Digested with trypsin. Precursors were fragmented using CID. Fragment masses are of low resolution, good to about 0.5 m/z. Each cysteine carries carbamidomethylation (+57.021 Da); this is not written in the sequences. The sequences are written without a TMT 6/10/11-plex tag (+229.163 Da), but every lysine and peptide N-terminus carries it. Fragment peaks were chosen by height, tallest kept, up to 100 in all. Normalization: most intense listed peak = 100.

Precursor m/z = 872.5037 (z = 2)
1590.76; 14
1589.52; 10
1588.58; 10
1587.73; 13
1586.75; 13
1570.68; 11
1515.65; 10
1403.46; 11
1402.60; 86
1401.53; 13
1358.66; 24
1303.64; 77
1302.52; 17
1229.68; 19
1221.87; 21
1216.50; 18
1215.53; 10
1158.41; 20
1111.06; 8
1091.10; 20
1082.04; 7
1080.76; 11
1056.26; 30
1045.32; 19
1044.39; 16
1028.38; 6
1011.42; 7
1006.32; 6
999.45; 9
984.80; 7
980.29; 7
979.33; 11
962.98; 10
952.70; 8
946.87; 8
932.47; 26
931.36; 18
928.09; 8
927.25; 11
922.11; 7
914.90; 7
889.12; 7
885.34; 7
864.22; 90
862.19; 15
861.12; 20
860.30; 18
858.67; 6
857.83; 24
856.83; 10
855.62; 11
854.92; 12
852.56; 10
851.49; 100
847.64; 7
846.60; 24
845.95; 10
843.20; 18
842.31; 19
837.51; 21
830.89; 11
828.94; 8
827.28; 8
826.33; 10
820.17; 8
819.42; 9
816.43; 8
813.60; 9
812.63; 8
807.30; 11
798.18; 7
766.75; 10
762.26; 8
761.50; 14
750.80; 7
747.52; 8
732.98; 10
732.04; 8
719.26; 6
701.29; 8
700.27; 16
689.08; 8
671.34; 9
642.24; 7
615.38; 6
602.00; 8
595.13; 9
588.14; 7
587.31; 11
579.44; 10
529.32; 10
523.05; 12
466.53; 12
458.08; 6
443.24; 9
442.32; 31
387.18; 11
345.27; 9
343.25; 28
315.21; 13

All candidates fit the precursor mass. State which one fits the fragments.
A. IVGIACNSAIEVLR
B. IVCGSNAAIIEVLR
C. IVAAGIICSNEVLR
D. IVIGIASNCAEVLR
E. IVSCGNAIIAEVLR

Option: E; peptide: IVSCGNAIIAEVLR. b and y ion matches: 9 for A, 11 for B, 6 for C, 10 for D and 14 for E.

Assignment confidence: 0.99
Fragment annotation: 315.21 a1, 343.25 b1, 387.18 y3, 442.32 b2, 443.24 b2 isotope, 529.32 b3, 587.31 y5, 671.34 b4-18, 689.08 b4, 700.27 y6, 813.60 y7, 842.31 b6-18, 860.30 b6, 864.22 parent-17(2+), 931.36 b7, 1044.39 b8, 1215.53 y11, 1302.52 y12, 1401.53 y13